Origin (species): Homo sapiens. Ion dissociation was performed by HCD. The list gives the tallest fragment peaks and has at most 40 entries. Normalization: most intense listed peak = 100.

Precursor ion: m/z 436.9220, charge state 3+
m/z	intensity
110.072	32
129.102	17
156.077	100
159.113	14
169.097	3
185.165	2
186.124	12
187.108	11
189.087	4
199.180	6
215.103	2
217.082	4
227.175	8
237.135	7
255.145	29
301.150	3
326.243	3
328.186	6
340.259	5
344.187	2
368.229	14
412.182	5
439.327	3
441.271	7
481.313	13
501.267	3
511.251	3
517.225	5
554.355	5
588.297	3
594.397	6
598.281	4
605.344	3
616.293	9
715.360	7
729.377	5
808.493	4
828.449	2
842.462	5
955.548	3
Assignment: VSEGKDVLLLVH (confident, 99%)
Mods: none; Formula: C59H101N15O18; Precursor error: -0.6 ppm; Matched intensity: 87%; Bond coverage: 9 of 11; Precursor neutral mass: 1307.744 Da; Residues whose order the peaks leave open: E3-K5
Peaks accounted for: 156.077 y1 | 255.145 y2 | 368.229 y3 | 481.313 y4 | 594.397 y5 | 808.493 y7 | 605.344 y11²⁺ | 187.108 b2 | 501.267 b5 | 616.293 b6 | 715.360 b7 | 828.449 b8 | 237.135 y2-H2O | 169.097 b2-H2O | 598.281 b6-H2O | 159.113 a2 | 588.297 a6 | 186.124 int. GK | 189.087 int. SE-CO | 199.180 int. LL-CO | 215.103 int. DV | 217.082 int. SE | 227.175 int. LL | 301.150 int. GKD | 326.243 int. VLL | 328.186 int. DVL | 340.259 int. LLL | 439.327 int. VLLL | 441.271 int. DVLL | 110.072 imm(H)